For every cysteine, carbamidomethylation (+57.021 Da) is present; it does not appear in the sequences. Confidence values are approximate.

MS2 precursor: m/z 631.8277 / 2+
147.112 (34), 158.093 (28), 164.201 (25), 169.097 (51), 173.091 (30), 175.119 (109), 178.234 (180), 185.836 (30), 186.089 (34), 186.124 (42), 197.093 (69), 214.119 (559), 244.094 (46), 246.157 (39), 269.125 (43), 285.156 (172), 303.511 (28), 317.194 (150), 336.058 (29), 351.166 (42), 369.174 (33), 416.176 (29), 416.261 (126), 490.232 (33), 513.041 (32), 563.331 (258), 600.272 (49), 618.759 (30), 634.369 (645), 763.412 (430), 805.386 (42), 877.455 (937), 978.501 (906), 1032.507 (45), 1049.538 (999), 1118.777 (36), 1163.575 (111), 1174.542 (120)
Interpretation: VNATNEAFVAAR
Confidence in the match: 0.99
Other candidates: none
Modifications: none
Molecular formula: C54H87N17O18
Mass error: -0.5 ppm
Intensity explained: 88%
Cleavages seen: 11 of 11
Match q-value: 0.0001
Residues the ladder does not order: none
Peak labels: 175.119 = y1, 246.157 = y2, 317.194 = y3, 416.261 = y4, 563.331 = y5, 634.369 = y6, 763.412 = y7, 877.455 = y8, 978.501 = y9, 1049.538 = y10, 1163.575 = y11, 214.119 = b2, 285.156 = b3, 158.093 = y1-17, 1032.507 = y10-17, 197.093 = b2-17, 369.174 = b4-17, 186.124 = a2, 173.091 = int AT, 186.089 = int NA, 244.094 = int NE, 416.176 = int ATNE

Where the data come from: Species listed for the study: Spodoptera frugiperda and Trichoplusia ni. The sample: strain: High Five; material: cells; extract: tryptic peptides, high pH reversed-phase prefractionated; method: MaxQuant Andromeda peak list, HCD FTMS. Peptides were produced with trypsin as the protease. The peak lists were processed by MaxQuant, which moves fragments of known charge to their 1+ m/z.